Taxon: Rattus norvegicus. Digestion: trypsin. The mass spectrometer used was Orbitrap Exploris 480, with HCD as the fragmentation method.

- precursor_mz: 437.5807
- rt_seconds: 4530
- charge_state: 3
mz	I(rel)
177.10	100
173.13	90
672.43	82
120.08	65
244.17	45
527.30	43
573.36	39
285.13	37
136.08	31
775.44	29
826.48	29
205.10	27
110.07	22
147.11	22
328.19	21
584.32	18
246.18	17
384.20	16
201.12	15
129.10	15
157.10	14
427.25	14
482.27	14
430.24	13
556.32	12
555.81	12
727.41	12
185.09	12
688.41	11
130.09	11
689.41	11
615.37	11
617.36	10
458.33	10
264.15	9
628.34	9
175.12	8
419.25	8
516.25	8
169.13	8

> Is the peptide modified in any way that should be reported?
Negative.

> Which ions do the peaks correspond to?
y1 +K at 147.11, y3 +PW at 430.24, y4 +P at 527.30, y4^2 at 264.15, y5 +T at 628.34, y6 +V at 727.41, y7 +V at 826.48, y8^2 +H at 482.27, y9^2 +F at 555.81, b2 +SI at 201.12, b5 +FHV at 584.32, y1-H2O at 129.10, y1-NH3 at 130.09, a2 at 173.13, internal-FHV at 384.20, imm. H at 110.07, imm. F at 120.08

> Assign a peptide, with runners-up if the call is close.
SIFHVVTPPWK
Conf.: 99%

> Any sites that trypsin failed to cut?
Zero.